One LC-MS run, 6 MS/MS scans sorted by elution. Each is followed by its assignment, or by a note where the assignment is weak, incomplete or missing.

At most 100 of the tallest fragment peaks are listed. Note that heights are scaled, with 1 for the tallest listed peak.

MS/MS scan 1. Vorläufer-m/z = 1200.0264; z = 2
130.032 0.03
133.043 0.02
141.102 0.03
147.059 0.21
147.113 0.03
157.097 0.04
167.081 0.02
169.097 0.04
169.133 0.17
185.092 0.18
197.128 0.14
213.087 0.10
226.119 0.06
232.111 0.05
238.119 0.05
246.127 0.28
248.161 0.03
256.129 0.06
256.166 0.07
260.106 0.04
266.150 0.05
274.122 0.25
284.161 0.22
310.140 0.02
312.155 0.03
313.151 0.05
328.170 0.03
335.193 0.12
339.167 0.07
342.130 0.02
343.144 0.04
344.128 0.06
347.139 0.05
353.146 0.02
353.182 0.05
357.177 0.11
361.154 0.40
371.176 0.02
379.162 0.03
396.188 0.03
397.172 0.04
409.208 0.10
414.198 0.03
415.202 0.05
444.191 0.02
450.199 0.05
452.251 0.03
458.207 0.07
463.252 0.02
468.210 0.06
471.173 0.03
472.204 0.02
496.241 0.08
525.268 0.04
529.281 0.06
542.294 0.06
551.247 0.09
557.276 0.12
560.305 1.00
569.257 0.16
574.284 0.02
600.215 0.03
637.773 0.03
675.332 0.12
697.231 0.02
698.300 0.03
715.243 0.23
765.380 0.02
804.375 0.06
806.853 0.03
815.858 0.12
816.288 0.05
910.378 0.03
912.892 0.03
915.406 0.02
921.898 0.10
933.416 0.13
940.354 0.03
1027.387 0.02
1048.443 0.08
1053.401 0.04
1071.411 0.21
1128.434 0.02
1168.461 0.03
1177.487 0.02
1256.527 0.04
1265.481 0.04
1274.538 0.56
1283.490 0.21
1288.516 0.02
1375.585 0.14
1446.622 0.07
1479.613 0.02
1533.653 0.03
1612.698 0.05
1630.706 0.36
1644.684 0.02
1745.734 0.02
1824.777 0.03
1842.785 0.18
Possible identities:
* C[Propionamide]VSPVPDPSATPEDEEDPQSTK (likely)
Fragment assignments: a1+ (147.059), y1+ (147.113), int. SP-CO (157.097), int. SP-H2O (167.081), int. PV-CO (169.133), int. SP (185.092), int. PV (197.128), int. PD (213.087), int. PQ (226.119), int. PSA-H2O (238.119), a2+ (246.127), y2+ (248.161), int. PSA (256.129), int. VSP-H2O (266.150), b2+ (274.122), int. VSP (284.161), int. PDP (310.140), int. VPD (312.155), int. PQS (313.151), y3+ (335.193), int. PED (342.130), b3-H2O+ (343.144), int. PSAT (357.177), b3+ (361.154), int. PDPS (397.172), int. PVPD (409.208), int. PQST (414.198), b4+ (458.207), y4+ (463.252), int. PDPSA (468.210), int. PEDE (471.173), a5+ (529.281), y5-H2O+ (542.294), b5+ (557.276), y5+ (560.305), int. PDPSAT (569.257), int. PEDEE (600.215), y11++ (637.773), y6+ (675.332), int. PEDEED (715.243), y7+ (804.375), y15-H2O++ (806.853), y15++ (815.858), y17-H2O++ (912.892), y8-H2O+ (915.406), y17++ (921.898), y8+ (933.416), y9+ (1048.443), y10+ (1177.487), y11-H2O+ (1256.527), y11+ (1274.538), y12+ (1375.585), y13+ (1446.622), y14+ (1533.653), y15-H2O+ (1612.698), y15+ (1630.706), y16+ (1745.734), y17-H2O+ (1824.777), y17+ (1842.785)

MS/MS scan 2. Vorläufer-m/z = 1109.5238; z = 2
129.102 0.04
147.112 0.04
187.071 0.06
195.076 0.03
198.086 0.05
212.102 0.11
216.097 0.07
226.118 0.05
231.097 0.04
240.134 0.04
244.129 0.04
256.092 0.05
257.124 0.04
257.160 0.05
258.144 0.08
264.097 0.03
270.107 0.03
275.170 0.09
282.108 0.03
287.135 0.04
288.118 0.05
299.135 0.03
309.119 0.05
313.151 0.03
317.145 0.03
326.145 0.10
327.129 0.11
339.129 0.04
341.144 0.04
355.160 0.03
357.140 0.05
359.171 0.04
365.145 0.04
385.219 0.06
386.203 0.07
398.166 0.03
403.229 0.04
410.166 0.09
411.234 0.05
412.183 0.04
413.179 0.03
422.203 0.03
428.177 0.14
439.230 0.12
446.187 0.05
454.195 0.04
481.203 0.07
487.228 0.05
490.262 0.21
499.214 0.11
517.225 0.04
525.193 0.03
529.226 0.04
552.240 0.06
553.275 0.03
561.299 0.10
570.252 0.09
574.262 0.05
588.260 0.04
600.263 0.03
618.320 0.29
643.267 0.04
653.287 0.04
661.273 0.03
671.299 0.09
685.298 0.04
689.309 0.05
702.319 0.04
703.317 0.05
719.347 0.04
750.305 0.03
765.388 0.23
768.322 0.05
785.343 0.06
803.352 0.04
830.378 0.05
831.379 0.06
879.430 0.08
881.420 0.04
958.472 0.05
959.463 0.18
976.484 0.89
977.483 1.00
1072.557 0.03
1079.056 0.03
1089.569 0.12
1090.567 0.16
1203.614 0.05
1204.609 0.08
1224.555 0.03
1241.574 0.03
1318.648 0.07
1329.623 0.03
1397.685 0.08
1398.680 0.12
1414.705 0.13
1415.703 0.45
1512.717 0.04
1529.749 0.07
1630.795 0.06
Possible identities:
* AATEGSATNPN[Deamidated]NLPNFGASQQK (possible)
* AATEGSATNPNN[Deamidated]LPNFGASQQK (possible)
Fragment assignments under the best match: y1-H2O+ (129.102), y1+ (147.112), int. EG (187.071), int. TN-H2O (198.086), int. NP (212.102), int. TN (216.097), b3-H2O+ (226.118), int. TE (231.097), b3+ (244.129), int. QQ (257.124), y2-H2O+ (257.160), y2-NH3+ (258.144), int. TEG-H2O (270.107), y2+ (275.170), int. ATN (287.135), int. TEG (288.118), int. TNP (313.151), int. GSAT (317.145), int. NPN[Deamidated] (327.129), b4-H2O+ (355.160), int. PNF (359.171), y3-H2O+ (385.219), y3-NH3+ (386.203), y3+ (403.229), b5-H2O+ (412.183), int. TNPN[Deamidated] (428.177), int. NLPN (439.230), int. PNFGA (487.228), y4+ (490.262), b6-H2O+ (499.214), b6+ (517.225), y5+ (561.299), b7-H2O+ (570.252), int. PNFGAS (574.262), b7+ (588.260), y6+ (618.320), b8-H2O+ (671.299), b8+ (689.309), y7+ (765.388), b9-H2O+ (785.343), b9+ (803.352), y8+ (879.430), y9-H2O+ (958.472), y9-NH3+ (959.463), y9+ (976.484), y9+ M+1 (977.483), y10+ (1089.569), y10+ M+1 (1090.567), y11+ (1203.614), b13-H2O+ (1224.555), y12+ (1318.648), y13-H2O+ (1397.685), y13-H2O+ M+1 (1398.680), y13+ (1415.703), y14-NH3+ (1512.717), y15+ (1630.795)

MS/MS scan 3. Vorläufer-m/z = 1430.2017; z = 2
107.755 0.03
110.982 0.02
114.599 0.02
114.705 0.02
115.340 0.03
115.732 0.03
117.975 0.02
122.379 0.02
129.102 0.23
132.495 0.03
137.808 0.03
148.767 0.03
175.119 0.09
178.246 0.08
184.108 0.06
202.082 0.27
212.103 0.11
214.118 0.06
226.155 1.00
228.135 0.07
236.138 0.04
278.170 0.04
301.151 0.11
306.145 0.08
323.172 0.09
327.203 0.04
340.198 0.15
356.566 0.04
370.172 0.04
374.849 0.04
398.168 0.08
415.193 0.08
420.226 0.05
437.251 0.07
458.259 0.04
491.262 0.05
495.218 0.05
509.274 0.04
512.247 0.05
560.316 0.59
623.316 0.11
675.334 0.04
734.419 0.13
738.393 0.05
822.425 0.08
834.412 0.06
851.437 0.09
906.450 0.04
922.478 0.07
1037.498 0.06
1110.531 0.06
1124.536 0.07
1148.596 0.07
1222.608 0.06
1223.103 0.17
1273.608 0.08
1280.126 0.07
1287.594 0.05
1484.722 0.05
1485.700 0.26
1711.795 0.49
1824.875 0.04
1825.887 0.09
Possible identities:
* SNVNPKPNPSLPEPTYSNTFN[Deamidated]GTGGIR (probable)
* SNVNPKPNPSLPEPTYSN[Deamidated]TFNGTGGIR (unlikely)
Fragment assignments under the best match: y1+ (175.119), int. NP-CO (184.108), b2+ (202.082), int. NP (212.103), int. NV (214.118), int. PK (226.155), int. GGI (228.135), b3+ (301.151), int. NPK (340.198), b4-NH3+ (398.168), b4+ (415.193), int. NPKP (437.251), b5-NH3+ (495.218), int. PNPSL (509.274), b5+ (512.247), y6+ (560.316), b6-NH3+ (623.316), b8-NH3+ (834.412), b8+ (851.437), y10+ (1037.498), y21++ (1110.531), y11+ (1124.536), b11+ (1148.596), y23++ (1223.103), y24++ (1280.126), y12+ (1287.594), y14+ (1485.700), y16+ (1711.795), y17+ (1824.875), y17+ M+1 (1825.887)

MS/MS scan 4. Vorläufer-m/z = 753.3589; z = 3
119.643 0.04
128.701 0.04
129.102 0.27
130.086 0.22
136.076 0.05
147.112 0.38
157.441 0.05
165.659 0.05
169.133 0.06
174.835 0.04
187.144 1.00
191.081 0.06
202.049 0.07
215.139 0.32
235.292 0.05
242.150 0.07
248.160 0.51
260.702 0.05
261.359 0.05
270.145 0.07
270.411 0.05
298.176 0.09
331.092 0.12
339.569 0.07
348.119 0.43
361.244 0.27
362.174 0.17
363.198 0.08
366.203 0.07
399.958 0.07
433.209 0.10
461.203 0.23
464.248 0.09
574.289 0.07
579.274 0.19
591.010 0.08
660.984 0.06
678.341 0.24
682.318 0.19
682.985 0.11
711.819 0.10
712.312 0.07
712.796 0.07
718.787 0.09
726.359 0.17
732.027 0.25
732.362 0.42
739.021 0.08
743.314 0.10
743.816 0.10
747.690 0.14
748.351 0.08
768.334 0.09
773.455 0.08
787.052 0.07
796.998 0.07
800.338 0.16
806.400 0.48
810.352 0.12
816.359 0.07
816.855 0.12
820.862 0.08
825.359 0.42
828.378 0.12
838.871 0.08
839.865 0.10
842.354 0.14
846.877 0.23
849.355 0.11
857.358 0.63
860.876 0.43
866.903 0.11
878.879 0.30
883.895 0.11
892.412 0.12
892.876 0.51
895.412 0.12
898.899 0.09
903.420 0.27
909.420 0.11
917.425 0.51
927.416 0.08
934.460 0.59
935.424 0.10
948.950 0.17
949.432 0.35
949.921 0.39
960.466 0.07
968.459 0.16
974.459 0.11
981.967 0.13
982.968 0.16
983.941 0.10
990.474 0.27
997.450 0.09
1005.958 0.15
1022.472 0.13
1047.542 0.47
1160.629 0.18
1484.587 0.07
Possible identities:
* TLM[Oxidation]LQNATINSEDNNAILTK with a calcium ion in place of two protons (+37.947 Da); the site is not settled (possible)
Fragment assignments: y1-H2O+ (129.102), y1-NH3+ (130.086), y1+ (147.112), a2+ (187.144), b2+ (215.139), y2+ (248.160), b3-CH4SO+ (298.176), y3+ (361.244), b3+ (362.174), precursor-CH4SO+++ (732.027), precursor-CH4SO+++ M+1 (732.362), precursor-NH3+++ (747.690), y7+ (773.455), y15++ (828.378), y16-NH3++ (883.895), y16++ (892.412), y17++ (948.950), y18-CH4SO++ (990.474), y18++ (1022.472)

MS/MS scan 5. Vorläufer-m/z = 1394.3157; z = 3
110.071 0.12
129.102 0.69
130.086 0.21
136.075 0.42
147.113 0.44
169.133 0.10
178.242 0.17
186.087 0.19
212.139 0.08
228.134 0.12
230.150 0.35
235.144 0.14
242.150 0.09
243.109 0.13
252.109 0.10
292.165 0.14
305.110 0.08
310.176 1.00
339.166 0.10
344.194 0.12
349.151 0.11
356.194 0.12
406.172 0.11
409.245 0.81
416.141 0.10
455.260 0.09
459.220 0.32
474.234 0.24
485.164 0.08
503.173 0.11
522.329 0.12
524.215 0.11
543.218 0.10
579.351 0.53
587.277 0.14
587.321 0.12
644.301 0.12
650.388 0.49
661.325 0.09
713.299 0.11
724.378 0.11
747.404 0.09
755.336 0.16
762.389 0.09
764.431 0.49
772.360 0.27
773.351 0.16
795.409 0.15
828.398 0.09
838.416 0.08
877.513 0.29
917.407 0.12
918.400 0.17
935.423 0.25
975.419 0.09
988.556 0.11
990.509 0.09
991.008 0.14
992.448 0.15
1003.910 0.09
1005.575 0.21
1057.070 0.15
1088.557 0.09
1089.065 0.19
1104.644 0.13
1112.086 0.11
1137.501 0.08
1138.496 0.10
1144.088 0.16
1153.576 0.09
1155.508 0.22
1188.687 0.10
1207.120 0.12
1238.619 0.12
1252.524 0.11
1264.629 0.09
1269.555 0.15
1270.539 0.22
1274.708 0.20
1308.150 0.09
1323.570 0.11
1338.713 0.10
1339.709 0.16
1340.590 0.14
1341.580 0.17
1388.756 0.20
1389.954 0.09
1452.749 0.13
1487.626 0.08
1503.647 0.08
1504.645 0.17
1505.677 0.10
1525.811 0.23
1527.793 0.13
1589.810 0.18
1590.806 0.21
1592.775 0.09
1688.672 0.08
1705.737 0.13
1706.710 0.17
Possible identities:
* TKNDGAGQYGYNAYSN[Deamidated]GDQPVYNIHNSM[Oxidation]VQLNAGIVYK (probable)
Fragment assignments: immonium H (110.071), y1-H2O+ (129.102), y1-NH3+ (130.086), immonium Y (136.075), y1+ (147.113), int. GQ (186.087), b2-H2O+ (212.139), int. NI (228.134), b2+ (230.150), int. QL (242.150), int. NAG (243.109), int. HN (252.109), y2-H2O+ (292.165), y2+ (310.176), b3+ (344.194), int. GQY (349.151), int. QLN (356.194), int. GQYG (406.172), y3+ (409.245), int. N[Deamidated]GDQ (416.141), int. VQLN (455.260), b4+ (459.220), int. PVYN (474.234), y4+ (522.329), y5+ (579.351), b6+ (587.277), int. PVYNI (587.321), b7+ (644.301), y6+ (650.388), int. PVYNIH (724.378), y7-NH3+ (747.404), b8-NH3+ (755.336), y7+ (764.431), b8+ (772.360), y14++ (795.409), y8+ (877.513), b9-H2O+ (917.407), b9-NH3+ (918.400), b9+ (935.423), b10-NH3+ (975.419), y9-NH3+ (988.556), y17++ (990.509), y17++ M+1 (991.008), b10+ (992.448), y9+ (1005.575), y19++ (1088.557), y19++ M+1 (1089.065), y10+ (1104.644), b11-H2O+ (1137.501), b11-H2O+ M+1 (1138.496), y20-NH3++ (1144.088), b11+ (1155.508), y22++ (1238.619), b12-NH3+ (1252.524), b12+ (1269.555), y12-CH4SO+ (1274.708), b13-NH3+ (1323.570), y12+ (1338.713), b13+ (1340.590), y13-CH4SO+ (1388.756), y13+ (1452.749), b14+ (1503.647), y14-CH4SO+ (1525.811), y14+ (1589.810), y14+ M+1 (1590.806), b16-NH3+ (1688.672)

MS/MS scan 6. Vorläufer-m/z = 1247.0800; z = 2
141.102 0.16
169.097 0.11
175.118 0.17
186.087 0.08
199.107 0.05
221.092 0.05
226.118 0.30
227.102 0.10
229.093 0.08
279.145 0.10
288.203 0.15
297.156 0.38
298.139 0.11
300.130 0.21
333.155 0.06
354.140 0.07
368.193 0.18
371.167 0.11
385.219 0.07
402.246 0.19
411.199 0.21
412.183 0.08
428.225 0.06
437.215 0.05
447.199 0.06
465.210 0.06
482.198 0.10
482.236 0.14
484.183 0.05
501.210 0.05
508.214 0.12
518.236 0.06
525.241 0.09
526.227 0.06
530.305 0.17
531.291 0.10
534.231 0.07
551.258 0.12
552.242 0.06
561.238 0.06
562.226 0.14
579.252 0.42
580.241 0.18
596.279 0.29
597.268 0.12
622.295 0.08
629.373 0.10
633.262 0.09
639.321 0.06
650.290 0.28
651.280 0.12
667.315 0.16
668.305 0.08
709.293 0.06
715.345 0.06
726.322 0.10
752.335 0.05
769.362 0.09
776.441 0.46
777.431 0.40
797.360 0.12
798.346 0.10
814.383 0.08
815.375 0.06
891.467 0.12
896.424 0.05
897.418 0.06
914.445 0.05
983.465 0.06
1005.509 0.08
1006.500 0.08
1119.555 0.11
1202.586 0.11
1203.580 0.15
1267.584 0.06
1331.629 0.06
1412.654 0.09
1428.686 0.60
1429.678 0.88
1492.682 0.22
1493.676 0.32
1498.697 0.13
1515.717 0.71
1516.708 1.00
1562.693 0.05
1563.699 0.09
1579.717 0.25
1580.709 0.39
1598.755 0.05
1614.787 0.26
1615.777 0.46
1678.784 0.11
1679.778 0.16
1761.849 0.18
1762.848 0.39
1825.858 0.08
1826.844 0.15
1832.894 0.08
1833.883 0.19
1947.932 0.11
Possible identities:
* APQANN[Deamidated]AFVSPEM[Oxidation]NNDFVQNLR (likely)
Fragment assignments: a2+ (141.102), b2+ (169.097), y1+ (175.118), b3-H2O+ (279.145), y2+ (288.203), b3+ (297.156), b4+ (368.193), y3-NH3+ (385.219), y3+ (402.246), int. PQAN (411.199), b5-NH3+ (465.210), b5+ (482.236), int. PQANN[Deamidated] (526.227), y4+ (530.305), b6-H2O+ (579.252), b6-NH3+ (580.241), b6+ (597.268), y5+ (629.373), b7-H2O+ (650.290), b7+ (668.305), y6+ (776.441), b8-H2O+ (797.360), b8-NH3+ (798.346), b8+ (815.375), y7+ (891.467), b9-H2O+ (896.424), b9-NH3+ (897.418), b9+ (914.445), b10-H2O+ (983.465), y8+ (1005.509), y9+ (1119.555), y10-CH4SO+ (1202.586), y10-CH4SO+ M+1 (1203.580), y11-CH4SO+ (1331.629), y12-CH4SO+ (1428.686), y12-CH4SO+ M+1 (1429.678), y12+ (1492.682), y12+ M+1 (1493.676), y13-CH4SO+ (1515.717), y13-CH4SO+ M+1 (1516.708), y13-NH3+ (1562.693), y13-NH3+ M+1 (1563.699), y13+ (1579.717), y13+ M+1 (1580.709), y14-CH4SO+ (1614.787), y14+ (1678.784), y14+ M+1 (1679.778), y15-CH4SO+ (1761.849), y15+ (1825.858), y16-CH4SO+ (1832.894), y17-CH4SO+ (1947.932)

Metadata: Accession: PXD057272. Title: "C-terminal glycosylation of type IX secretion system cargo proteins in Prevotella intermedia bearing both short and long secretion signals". In terms of species, the sample is from Prevotella intermedia ATCC 25611 = DSM 20706. Enzymatic digestion was performed using trypsin. The spectra were recorded on Orbitrap Fusion Lumos.